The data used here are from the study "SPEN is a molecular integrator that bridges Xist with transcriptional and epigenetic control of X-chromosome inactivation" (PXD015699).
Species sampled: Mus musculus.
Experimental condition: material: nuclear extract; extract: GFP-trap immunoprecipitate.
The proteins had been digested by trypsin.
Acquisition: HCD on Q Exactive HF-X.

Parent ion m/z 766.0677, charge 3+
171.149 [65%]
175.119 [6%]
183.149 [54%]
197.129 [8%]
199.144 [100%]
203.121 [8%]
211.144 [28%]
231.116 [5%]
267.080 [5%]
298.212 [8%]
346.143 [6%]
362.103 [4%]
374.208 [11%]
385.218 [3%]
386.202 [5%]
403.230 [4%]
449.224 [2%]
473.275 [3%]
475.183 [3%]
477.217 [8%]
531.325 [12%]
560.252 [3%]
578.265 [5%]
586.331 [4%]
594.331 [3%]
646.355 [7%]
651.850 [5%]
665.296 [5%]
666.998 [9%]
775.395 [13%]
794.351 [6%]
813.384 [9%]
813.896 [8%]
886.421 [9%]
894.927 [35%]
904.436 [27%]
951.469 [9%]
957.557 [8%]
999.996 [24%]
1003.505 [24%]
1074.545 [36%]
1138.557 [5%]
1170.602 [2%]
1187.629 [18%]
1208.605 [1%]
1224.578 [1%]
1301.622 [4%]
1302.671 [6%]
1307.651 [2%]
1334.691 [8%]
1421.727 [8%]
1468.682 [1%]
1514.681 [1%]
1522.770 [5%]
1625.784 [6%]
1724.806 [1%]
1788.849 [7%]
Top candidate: VVVPIYCTSFLAVEEDKQQK (very strong, 99%)
Chemical formula: C104H166N24O32S; Precursor error: -0.3 ppm; Bond coverage: 16 of 19; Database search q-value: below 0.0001; Taxon: Mus musculus; Precursor neutral mass: 2295.181 Da
Assigned peaks: 199.14: b2 | 171.15: a2 | 183.15: int(PI-CO) | 1074.55: y9 | 894.93: y15^2 | 211.14: int(PI) | 904.44: y7 | 1000.00: y17^2 | 1003.51: y8 | 1187.63: y10 | 775.40: y6 | 531.33: y4 | 374.21: int(PIY) | 951.47: y16^2 | 667.00: y17^3 | 886.42: y7-H2O | 298.21: b3 | 1334.69: y11 | 1421.73: y12 | 197.13: int(VP) | 477.22: int(PIYC) | 646.36: y5 | 1788.85: y15 | 1625.78: y14 | 1522.77: y13 | 578.27: int(PIYCT) | 267.08: int(YC) | 665.30: int(PIYCTS) | 386.20: y3-NH3 | 403.23: y3 | 385.22: y3-H2O | 473.28: int(VPIY) | 1170.60: y10-NH3